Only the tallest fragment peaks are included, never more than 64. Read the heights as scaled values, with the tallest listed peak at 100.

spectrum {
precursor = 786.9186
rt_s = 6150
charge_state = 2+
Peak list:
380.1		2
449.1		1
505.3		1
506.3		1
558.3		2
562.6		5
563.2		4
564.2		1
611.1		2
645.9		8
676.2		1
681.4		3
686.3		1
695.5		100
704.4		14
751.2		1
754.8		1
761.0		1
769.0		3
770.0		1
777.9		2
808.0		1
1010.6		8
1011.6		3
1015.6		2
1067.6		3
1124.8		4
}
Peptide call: (+229.16)-C(+57.02)PAPELLGGPSVF
How sure: 90%
Other candidates: n/a
PTMs: a TMT 6/10/11-plex tag on the N-terminus and carbamidomethylation on C1 | Elemental formula: C69[13C]4H114N15[15N]O20S | Calculated monoisotopic mass: 1571.8221 Da | Precursor error: +0.4 ppm | Explained intensity: 16% | Cleavages seen: 4 of 12 | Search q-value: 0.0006 | Neutral mass: 1571.823 Da | Order not shown by the fragments: C1-A3, P4-L7, P10-F13
Annotated peaks: b7 1010.6; b9 1124.8; y6 563.2; b7+i 1011.6; b8 1067.6; y10 1015.6; b3 558.3; y6+i 564.2

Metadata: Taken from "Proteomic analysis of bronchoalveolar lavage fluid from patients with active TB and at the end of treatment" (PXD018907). Sample organism: Homo sapiens. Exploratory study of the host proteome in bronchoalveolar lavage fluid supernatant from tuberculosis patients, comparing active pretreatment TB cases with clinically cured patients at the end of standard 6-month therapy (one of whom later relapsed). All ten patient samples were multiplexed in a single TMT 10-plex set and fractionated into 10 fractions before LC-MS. Sample conditions: material: bronchoalveolar lavage fluid supernatant; mixed groups: active TB pretreatment and end of treatment in one TMT set; extract: albumin and IgG depleted, C18 StageTip fractionated peptides; fraction: fraction 4. Protein cleavage by trypsin. Instrument: Orbitrap Fusion Lumos, CID. Fragments were measured at unit resolution, so match them within 0.5 m/z.